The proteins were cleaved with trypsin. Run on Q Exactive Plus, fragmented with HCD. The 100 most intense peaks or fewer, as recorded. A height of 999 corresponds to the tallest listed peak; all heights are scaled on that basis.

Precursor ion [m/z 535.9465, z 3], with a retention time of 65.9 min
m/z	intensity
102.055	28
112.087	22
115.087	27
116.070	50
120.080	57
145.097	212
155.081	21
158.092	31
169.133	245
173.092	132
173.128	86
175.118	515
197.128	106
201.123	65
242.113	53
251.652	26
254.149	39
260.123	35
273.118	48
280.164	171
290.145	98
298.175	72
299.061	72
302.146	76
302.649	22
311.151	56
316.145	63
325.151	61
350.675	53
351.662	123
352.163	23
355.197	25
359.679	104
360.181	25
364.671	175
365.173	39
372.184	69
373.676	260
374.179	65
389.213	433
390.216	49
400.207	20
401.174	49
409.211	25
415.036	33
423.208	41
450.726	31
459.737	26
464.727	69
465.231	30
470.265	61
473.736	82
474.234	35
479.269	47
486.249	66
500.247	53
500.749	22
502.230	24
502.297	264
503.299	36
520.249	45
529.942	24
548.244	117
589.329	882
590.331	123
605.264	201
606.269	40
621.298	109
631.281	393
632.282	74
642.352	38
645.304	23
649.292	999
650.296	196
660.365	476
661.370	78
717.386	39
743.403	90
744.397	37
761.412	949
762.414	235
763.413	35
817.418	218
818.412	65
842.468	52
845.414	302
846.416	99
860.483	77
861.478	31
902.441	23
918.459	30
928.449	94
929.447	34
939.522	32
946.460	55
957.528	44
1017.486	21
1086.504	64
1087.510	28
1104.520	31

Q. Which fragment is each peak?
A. 102.055 is a1; 112.087 is immonium R-NH3; 120.080 is immonium F; 145.097 is internal TA-CO; 155.081 is internal TA-H2O; 158.092 is y1-NH3; 169.133 is internal PV-CO; 173.092 is internal TA; 173.128 is internal VT-CO; 175.118 is y1; 197.128 is internal PV; 201.123 is internal VT; 242.113 is internal TAS-H2O; 251.652 is y4++; 260.123 is internal TAS; 273.118 is y2-NH3; 280.164 is internal TPV-H2O; 290.145 is y2; 298.175 is internal TPV; 316.145 is b5-H2O++; 325.151 is b5++; 364.671 is b6-H2O++; 365.173 is b6-H2O++ isotope; 372.184 is y3-NH3; 373.676 is b6++; 374.179 is b6++ isotope; 389.213 is y3; 390.216 is y3 isotope; 401.174 is b3; 423.208 is b7++; 464.727 is b8-H2O++; 465.231 is b8-H2O++ isotope; 470.265 is y9-H2O++; 473.736 is b8++; 474.234 is b8++ isotope; 479.269 is y9++; 500.247 is b9-H2O++; 500.749 is b9-H2O++ isotope; 502.297 is y4; 503.299 is y4 isotope; 520.249 is a4; 529.942 is prec-H2O+++; 548.244 is b4; 589.329 is y5; 590.331 is y5 isotope; 621.298 is a5; 631.281 is b5-H2O; 632.282 is b5-H2O isotope; 642.352 is y6-H2O; 649.292 is b5; 650.296 is b5 isotope; 660.365 is y6; 661.370 is y6 isotope; 743.403 is y7-H2O; 761.412 is y7; 762.414 is y7 isotope; 763.413 is y7 2nd isotope; 817.418 is a7; 842.468 is y8-H2O; 845.414 is b7; 846.416 is b7 isotope; 860.483 is y8; 918.459 is a8; 928.449 is b8-H2O; 929.447 is b8-H2O isotope; 939.522 is y9-H2O; 946.460 is b8; 957.528 is y9; 1017.486 is b9; 1104.520 is b10

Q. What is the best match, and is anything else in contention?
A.
  ERDFTPVTASIVDR - 99%

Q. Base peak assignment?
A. The peak at m/z 649.292 is the ion b5, which here means the first 5 residues (ERDFT), charge 1+.